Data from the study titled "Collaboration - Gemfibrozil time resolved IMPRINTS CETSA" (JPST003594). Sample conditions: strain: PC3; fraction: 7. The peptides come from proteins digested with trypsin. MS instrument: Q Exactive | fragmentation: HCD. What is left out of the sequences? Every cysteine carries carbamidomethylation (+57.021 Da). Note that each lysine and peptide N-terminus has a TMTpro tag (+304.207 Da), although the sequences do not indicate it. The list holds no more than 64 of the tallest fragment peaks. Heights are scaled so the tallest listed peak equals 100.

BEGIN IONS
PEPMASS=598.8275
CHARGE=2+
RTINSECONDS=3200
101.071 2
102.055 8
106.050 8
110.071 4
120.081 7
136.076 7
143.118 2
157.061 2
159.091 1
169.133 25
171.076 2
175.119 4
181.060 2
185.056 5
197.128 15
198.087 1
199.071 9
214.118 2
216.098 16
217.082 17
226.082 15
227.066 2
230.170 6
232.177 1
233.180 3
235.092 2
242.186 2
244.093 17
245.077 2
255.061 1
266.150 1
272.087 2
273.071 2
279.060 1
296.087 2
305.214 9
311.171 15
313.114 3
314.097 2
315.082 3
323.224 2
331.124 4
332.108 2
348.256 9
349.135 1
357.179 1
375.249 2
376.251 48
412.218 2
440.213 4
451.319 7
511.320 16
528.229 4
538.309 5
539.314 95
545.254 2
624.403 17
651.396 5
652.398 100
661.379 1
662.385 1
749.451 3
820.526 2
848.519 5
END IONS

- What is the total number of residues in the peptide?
  Residue count: 8.

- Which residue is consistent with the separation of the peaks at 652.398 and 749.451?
  The step is 97.053; proline (P) has residue mass 97.053 and matches it.

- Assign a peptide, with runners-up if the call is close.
  1) AYLPVNES, near certain, 99%

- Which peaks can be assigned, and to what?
  102.055	imm E
106.050	y1
136.076	imm Y
169.133	internal PV-CO
197.128	internal PV
214.118	internal VN
216.098	internal NE-CO
217.082	y2-H2O
226.082	internal NE-H2O
235.092	y2
244.093	internal NE
305.214	cleaved tag
311.171	internal PVN
331.124	y3-H2O
332.108	y3-NH3
348.256	a1
349.135	y3
376.251	b1
440.213	internal PVNE
511.320	a2
528.229	y5-NH3
539.314	b2
545.254	y5
624.403	a3
652.398	b3
749.451	b4
820.526	a5
848.519	b5

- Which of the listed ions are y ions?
  y1, y2, y3 and y5.